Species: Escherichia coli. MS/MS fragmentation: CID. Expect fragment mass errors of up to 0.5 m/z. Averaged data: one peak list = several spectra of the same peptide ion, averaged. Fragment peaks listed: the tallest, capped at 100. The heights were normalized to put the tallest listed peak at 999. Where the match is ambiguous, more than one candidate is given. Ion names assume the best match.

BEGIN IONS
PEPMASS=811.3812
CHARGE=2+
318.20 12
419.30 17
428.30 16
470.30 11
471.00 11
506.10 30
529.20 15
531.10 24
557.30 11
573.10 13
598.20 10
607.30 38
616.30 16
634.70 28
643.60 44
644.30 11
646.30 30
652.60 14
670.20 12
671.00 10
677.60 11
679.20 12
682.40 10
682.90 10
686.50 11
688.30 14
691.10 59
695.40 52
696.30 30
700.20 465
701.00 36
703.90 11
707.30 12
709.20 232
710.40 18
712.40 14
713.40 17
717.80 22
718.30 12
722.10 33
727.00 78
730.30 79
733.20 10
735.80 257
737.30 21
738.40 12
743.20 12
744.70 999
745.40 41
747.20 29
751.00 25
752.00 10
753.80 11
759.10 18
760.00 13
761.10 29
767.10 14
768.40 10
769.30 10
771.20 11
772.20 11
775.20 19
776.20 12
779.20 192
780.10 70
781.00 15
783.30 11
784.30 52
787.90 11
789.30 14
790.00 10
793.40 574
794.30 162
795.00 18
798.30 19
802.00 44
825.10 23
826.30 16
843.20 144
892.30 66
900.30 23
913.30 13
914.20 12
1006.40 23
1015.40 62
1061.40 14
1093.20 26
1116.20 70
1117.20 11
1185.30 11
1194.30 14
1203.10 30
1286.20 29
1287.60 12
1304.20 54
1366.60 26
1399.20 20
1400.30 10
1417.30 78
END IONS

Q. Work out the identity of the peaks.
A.
m/z 506.10: y5
m/z 607.30: y6
m/z 722.10: y7
m/z 779.20: y8
m/z 892.30: y9
m/z 1006.40: y10
m/z 1093.20: y11
m/z 1366.60: y14
m/z 730.30: b8
m/z 843.20: b9
m/z 900.30: b10
m/z 1015.40: b11
m/z 1116.20: b12
m/z 761.10: y8-H2O
m/z 825.10: b9-H2O
m/z 780.10: y8 iso1
m/z 1117.20: b12 iso1

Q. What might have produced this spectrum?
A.
#1 IAAGDTSNLGDTSTLAD (very strong)

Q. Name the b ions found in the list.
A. b8, b9, b10, b11 and b12.

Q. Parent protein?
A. Acetyl-coenzyme A synthetase (acs, P27550), residues 618 to 634.

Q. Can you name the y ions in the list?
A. y5, y6, y7, y8, y9, y10, y11 and y14.

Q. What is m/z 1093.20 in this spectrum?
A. The peak at m/z 1093.20 belongs to y11, i.e. the last 11 residues (SNLGDTSTLAD), charge 1+.